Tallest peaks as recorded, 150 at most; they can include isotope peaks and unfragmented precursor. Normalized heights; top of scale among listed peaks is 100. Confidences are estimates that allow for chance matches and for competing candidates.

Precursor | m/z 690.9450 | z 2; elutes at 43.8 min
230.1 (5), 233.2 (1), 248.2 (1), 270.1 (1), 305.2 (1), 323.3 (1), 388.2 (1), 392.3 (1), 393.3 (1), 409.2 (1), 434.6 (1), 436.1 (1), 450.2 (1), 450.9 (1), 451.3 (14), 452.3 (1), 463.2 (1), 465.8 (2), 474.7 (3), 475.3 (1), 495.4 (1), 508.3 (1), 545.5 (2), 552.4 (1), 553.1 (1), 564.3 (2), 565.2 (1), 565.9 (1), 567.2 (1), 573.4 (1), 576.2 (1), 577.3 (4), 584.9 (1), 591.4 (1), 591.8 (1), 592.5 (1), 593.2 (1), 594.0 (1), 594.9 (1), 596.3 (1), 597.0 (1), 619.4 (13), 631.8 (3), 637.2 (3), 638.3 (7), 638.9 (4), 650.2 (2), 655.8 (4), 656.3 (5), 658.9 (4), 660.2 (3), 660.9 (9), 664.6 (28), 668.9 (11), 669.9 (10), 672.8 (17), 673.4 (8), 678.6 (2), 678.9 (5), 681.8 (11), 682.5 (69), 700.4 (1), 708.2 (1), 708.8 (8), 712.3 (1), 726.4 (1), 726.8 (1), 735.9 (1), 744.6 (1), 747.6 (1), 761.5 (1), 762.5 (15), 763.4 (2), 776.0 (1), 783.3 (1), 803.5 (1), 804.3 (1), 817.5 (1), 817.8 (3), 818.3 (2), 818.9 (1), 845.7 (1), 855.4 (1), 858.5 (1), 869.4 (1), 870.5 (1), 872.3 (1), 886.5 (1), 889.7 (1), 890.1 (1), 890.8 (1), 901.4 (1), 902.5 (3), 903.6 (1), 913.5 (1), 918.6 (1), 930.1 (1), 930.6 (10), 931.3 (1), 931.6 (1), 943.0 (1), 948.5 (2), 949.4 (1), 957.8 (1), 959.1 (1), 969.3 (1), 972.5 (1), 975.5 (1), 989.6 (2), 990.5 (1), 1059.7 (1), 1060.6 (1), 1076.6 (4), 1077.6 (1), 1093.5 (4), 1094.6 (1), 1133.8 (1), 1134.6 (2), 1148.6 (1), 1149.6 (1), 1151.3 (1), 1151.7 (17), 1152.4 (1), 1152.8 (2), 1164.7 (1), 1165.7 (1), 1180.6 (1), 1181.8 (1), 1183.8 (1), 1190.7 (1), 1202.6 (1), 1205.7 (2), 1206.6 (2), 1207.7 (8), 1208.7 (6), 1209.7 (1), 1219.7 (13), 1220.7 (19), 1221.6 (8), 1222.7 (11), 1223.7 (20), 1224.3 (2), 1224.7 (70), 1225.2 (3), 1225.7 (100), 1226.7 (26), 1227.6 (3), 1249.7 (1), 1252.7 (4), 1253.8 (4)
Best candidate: (tmtpro)-SARPTIK(tmtpro)
Certainty: 45%
Competing matches: (tmtpro)-SARPTLK(tmtpro) (45%)
Neutral mass: 1379.875 Da
Ions assigned under the best match: y1 451.3, y1 isotope 452.3, y2 564.3, y2 isotope 565.2, b3 619.4, precursor-H2O^2+ 681.8, y4 762.5, y4 isotope 763.4, a6 902.5, b6 930.6

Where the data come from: The sample analysed here came from Streptomyces formicae. Proteolysis was carried out with trypsin. Instrument = Orbitrap Eclipse; fragmentation = CID. Fragments were measured at unit resolution, so match them within 0.5 m/z.